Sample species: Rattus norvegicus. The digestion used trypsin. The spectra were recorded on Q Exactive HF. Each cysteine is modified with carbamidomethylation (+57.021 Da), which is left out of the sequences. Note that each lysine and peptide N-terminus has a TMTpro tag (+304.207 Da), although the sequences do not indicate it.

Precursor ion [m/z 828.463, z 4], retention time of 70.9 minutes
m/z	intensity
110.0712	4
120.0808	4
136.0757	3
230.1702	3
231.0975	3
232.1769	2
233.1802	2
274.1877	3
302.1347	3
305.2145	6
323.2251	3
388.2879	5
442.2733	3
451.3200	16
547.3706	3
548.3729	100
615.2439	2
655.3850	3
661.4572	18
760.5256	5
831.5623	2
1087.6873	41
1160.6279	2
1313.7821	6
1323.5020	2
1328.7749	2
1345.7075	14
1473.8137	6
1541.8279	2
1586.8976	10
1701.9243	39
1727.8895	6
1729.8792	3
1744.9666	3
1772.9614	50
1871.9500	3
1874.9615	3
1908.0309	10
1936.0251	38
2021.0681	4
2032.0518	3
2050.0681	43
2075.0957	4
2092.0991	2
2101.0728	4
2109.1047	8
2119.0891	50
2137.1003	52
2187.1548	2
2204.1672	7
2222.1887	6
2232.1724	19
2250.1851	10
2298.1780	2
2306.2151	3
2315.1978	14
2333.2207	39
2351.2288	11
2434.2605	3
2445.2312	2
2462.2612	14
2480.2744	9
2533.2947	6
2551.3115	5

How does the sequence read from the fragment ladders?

The 4+ precursor ion, m/z 828.463, has neutral mass 3309.823 Da.

y series from the C-terminal end, starting value H2O + H+ (19.018):
y1 451.3200: +432.3022 = K(+304.21)
y2 548.3729: +97.0529 = P
y3 661.4572: +113.0843 = L/I
y4 760.5256: +99.0684 = V
y5 831.5623: +71.0367 = A
Step from the last y ion to MH+: 2479.27 = an unassigned stretch

b ions in order from the N-terminus, measured from a proton (1.007):
b1 442.2733: +441.2660 = H with the terminal +304.21
b3 655.3850: +213.1117 = a gap consistent with G + R, or N + V
b4 1087.6873: +432.3023 = K(+304.21)
b6 1313.7821: +226.0948 = a gap consistent with E + P
b7 1473.8137: +160.0316 = C(+57.02)
b8 1586.8976: +113.0839 = L/I
b9 1701.9243: +115.0267 = D
b10 1772.9614: +71.0371 = A
b11 1936.0251: +163.0637 = Y
b12 2050.0681: +114.0430 = N
b13 2137.1003: +87.0322 = S
b14 2250.1851: +113.0848 = L/I
b15 2351.2288: +101.0437 = T
b16 2480.2744: +129.0456 = E
b17 2551.3115: +71.0371 = A

Reading, N- to C-terminus: H{213.1117}K{226.0948}CLDAYNSLTEAVLPK (unresolved stretches are given as masses). Leu and Ile weigh the same, so both are written L.

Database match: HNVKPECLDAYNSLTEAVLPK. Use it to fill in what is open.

213.1117: NV, 213.111 by calculation
226.0948: PE, 226.095 by calculation
Its calculated mass is 3309.821 Da, and the precursor gives 3309.823.

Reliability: 99%
Fragment ions:
imm(H)	110.0712
imm(Y)	136.0757
TE internal	231.0975
TEA internal	302.1347
cleaved tag	305.2145
b1	442.2733
y1	451.3200
y2	548.3729
PECLD internal	615.2439
b3	655.3850
y3	661.4572
y4	760.5256
y5	831.5623
b4	1087.6873
b6	1313.7821
b7	1473.8137
b8	1586.8976
b9	1701.9243
a10	1744.9666
b10	1772.9614
a11	1908.0309
b11	1936.0251
b12-H2O	2032.0518
b12	2050.0681
y16-H2O	2109.1047
b13-H2O	2119.0891
b13	2137.1003
a14	2222.1887
b14-H2O	2232.1724
b14	2250.1851
b15-H2O	2333.2207
b15	2351.2288
b16-H2O	2462.2612
b16	2480.2744
b17-H2O	2533.2947
b17	2551.3115